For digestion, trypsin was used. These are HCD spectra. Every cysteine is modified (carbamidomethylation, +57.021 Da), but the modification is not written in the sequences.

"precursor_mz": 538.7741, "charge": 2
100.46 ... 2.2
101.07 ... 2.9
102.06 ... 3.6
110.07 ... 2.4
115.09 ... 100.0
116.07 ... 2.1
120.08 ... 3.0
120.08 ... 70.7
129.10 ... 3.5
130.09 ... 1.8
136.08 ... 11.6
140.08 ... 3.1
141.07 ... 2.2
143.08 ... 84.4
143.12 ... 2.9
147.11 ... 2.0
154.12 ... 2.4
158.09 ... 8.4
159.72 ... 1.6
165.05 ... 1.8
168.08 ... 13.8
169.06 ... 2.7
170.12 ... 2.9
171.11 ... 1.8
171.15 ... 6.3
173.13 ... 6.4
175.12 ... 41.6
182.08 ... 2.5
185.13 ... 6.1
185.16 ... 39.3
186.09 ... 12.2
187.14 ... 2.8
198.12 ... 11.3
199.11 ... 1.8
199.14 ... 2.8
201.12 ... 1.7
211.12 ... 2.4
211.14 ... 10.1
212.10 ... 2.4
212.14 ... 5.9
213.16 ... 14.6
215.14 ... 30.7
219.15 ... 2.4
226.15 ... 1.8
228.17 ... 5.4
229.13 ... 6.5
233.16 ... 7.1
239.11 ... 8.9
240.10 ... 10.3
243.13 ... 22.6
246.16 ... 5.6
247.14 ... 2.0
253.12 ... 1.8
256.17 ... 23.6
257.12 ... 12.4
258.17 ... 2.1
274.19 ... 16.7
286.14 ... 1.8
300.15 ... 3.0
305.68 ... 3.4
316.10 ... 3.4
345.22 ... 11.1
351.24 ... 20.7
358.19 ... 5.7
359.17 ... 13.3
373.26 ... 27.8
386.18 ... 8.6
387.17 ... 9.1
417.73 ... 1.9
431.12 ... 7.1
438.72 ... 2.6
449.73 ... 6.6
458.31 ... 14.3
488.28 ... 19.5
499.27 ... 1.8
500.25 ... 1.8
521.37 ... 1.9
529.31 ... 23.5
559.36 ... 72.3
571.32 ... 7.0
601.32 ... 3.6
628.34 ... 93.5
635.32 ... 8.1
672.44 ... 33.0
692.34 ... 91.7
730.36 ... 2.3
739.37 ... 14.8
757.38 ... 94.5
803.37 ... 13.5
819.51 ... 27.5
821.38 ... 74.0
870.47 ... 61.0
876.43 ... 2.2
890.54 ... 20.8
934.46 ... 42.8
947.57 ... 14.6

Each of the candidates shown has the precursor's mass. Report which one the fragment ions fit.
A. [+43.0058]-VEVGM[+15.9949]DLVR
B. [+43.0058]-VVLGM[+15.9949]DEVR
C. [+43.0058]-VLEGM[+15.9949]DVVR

C, namely [+43.0058]-VLEGM[+15.9949]DVVR. Looking at matched b and y ions, we get 5 for A, 5 for B and 10 for C.

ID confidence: 0.90
Ions assigned:
  102.06 immonium E
  115.09 a1
  143.08 b1
  158.09 y1-NH3
  175.12 y1
  228.17 a2
  256.17 b2
  274.19 y2
  300.15 LEG internal
  373.26 y3
  488.28 y4
  571.32 y5-CH4SO
  628.34 y6-CH4SO
  635.32 y5
  692.34 y6
  757.38 y7-CH4SO
  821.38 y7
  870.47 y8-CH4SO
  934.46 y8